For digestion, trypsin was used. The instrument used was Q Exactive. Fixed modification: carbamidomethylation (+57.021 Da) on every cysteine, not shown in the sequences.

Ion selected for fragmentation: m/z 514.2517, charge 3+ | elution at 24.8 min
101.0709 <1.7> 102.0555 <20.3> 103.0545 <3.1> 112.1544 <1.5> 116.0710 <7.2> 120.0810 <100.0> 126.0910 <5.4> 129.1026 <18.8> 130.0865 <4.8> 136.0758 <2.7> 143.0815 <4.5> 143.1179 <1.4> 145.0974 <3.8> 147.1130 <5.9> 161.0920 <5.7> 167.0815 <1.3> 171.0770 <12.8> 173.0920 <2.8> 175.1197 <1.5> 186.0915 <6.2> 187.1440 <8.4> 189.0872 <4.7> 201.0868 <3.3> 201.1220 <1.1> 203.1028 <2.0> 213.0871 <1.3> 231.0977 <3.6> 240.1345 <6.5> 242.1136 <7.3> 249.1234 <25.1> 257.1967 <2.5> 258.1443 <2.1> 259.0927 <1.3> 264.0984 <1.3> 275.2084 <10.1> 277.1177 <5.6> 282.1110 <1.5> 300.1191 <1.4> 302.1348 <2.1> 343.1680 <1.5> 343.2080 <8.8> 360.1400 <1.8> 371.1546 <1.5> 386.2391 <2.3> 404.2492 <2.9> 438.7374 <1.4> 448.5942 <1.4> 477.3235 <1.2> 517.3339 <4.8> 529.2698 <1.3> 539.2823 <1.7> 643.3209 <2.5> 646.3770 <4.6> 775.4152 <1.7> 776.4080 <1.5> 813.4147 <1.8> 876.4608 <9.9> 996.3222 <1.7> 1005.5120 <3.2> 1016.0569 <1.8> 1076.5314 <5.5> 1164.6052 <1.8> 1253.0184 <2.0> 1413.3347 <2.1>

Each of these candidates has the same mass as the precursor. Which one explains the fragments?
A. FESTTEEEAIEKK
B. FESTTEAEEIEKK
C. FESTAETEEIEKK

The answer is C. Match counts for b and y ions: 6 for A, 8 for B and 11 for C.

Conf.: 99%
Explained peaks: Imm-E at 102.0555, Imm-F at 120.0810, y1-H2O+ at 129.1026, y1-NH3+ at 130.0865, internal TA-CO at 145.0974, y1+ at 147.1130, internal ST-CO at 161.0920, internal ST-H2O at 171.0770, internal TA at 173.0920, internal ST at 189.0872, internal AE at 201.0868, internal ET-CO at 203.1028, internal ET-H2O at 213.0871, internal ET at 231.0977, internal EK-H2O at 240.1345, a2+ at 249.1234, y2-H2O+ at 257.1967, internal EK at 258.1443, internal EE at 259.0927, y2+ at 275.2084, b2+ at 277.1177, internal TAE at 302.1348, internal ETE at 360.1400, y3-H2O+ at 386.2391, y3+ at 404.2492, y7++ at 438.7374, y4+ at 517.3339, y5+ at 646.3770, y6+ at 775.4152, y7+ at 876.4608, y8+ at 1005.5120, y9+ at 1076.5314